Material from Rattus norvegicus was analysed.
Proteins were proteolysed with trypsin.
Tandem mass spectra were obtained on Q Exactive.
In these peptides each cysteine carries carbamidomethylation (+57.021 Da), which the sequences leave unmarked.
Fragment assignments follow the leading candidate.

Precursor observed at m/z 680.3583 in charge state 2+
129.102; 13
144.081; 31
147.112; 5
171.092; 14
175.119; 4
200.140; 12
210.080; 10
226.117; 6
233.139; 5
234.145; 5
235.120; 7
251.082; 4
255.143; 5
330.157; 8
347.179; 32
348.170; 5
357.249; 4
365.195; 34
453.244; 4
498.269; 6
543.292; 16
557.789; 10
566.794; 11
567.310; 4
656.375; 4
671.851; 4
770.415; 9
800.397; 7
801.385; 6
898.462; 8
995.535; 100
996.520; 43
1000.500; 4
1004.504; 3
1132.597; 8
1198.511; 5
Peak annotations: 175.119 -> y1+ +R, 543.292 -> y5+, 656.375 -> y6+ +L, 770.415 -> y7+ +N, 898.462 -> y8+ +Q, 995.535 -> y9+ +P, 498.269 -> y9++, 1132.597 -> y10+ +H, 566.794 -> y10++, 365.195 -> b3+ +NIH, 255.143 -> y2-NH3+, 557.789 -> y10-H2O++, 347.179 -> b3-H2O+, 348.170 -> b3-NH3+, 800.397 -> b7-NH3+, 200.140 -> a2+, 671.851 -> parent-NH3++, 226.117 -> int. PQ, 235.120 -> int. HP, 453.244 -> int. PQNL
Candidate peptides:
* NIHPQNLPSSPR (confidence 99%)
Elemental formula: C58H94N20O18
Monoisotopic mass: 1358.7055 Da
Protein: Pre-B-cell leukemia transcription factor-interacting protein 1 (Pbxip1, A2VD12)